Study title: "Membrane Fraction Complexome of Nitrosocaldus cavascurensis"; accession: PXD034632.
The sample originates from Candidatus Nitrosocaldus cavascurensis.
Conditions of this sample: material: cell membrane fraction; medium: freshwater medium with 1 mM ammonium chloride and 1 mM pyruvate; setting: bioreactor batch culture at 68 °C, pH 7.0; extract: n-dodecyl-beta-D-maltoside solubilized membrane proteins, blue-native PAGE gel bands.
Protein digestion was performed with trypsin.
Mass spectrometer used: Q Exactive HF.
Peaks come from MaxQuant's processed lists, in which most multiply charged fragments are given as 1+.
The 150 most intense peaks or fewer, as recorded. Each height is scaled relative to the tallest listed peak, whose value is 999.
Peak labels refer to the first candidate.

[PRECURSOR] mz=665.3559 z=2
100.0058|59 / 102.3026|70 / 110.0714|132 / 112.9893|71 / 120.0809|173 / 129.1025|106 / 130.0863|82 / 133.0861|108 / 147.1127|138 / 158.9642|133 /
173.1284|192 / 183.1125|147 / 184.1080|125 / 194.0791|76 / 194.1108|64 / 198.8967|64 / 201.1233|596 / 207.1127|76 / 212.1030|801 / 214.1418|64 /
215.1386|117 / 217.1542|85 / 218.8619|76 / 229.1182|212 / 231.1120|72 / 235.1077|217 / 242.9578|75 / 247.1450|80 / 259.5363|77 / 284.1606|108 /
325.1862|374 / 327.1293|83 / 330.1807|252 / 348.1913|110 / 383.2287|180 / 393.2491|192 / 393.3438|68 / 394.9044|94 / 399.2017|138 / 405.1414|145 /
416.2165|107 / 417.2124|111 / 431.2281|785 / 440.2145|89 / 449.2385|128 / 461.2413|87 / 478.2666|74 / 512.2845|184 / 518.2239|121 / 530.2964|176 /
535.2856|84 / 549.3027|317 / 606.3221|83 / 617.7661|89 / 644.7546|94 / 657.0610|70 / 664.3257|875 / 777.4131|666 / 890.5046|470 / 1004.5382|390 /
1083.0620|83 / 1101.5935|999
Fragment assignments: 129.1025 y(1)-H2O, 130.0863 y(1)-NH3, 147.1127 y(1), 201.1233 a(2), 229.1182 b(2), 325.1862 internal PNL, 327.1293 internal DPN, 405.1414 internal DAW(diox), 440.2145 b(4), 461.2413 y(3)-NH3, 478.2666 y(3), 518.2239 internal IDAW(diox), 535.2856 b(5)-H2O, 549.3027 y(4), 777.4131 y(6), 890.5046 y(7), 1004.5382 y(8), 1101.5935 y(9)
Sequences that fit: {"LDPNLIDAW(diox)IK": "90%"}
Modifications: dioxidation on W9 | Elemental formula: C61H96N14O19 | Mass error: -0.3 ppm | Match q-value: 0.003 | Measured neutral mass: 1328.697 Da